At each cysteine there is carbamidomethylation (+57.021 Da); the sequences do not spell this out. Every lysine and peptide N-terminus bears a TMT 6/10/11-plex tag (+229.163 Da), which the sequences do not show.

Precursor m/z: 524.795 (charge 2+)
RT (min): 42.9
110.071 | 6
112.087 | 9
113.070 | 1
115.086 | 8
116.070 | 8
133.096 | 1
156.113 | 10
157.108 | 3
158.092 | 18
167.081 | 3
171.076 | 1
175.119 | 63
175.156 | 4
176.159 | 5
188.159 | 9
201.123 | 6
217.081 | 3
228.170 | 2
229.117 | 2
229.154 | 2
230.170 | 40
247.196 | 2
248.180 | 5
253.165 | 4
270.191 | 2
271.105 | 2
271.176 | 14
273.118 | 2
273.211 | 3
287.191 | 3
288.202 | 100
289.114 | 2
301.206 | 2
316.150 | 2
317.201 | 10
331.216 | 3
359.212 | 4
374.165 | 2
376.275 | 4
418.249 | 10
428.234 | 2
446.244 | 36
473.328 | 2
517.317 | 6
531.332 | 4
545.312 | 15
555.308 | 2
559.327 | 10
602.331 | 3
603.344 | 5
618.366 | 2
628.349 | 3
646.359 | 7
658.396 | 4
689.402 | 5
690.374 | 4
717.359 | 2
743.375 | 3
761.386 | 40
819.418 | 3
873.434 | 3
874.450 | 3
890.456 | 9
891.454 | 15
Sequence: SEVTDLR
Probability correct: 80%
Ion assignments:
112.09 immonium R-17
157.11 y1-18
158.09 y1-17
175.12 y1
201.12 int(VT)
217.08 int(TD)
229.12 int(EV)
230.17 tag ion
270.19 y2-18
271.18 y2-17
288.20 y2
316.15 int(VTD)
317.20 b1
418.25 a2
428.23 b2-18
446.24 b2
517.32 a3
545.31 b3
603.34 y5
618.37 a4
628.35 b4-18
646.36 b4
743.38 b5-18
761.39 b5

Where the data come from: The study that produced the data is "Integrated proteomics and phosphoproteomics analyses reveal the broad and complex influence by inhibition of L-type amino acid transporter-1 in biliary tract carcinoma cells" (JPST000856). The sample analysed here came from Homo sapiens. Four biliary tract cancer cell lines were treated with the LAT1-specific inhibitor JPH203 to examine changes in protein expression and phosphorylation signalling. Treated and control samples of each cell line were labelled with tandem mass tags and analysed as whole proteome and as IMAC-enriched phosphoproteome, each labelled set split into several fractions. Conditions of this sample: strain: KKU-213; material: biliary tract cancer cells; extract: IMAC phosphopeptide enrichment. Peptides were produced with trypsin as the protease. For these measurements the instrument was Q Exactive.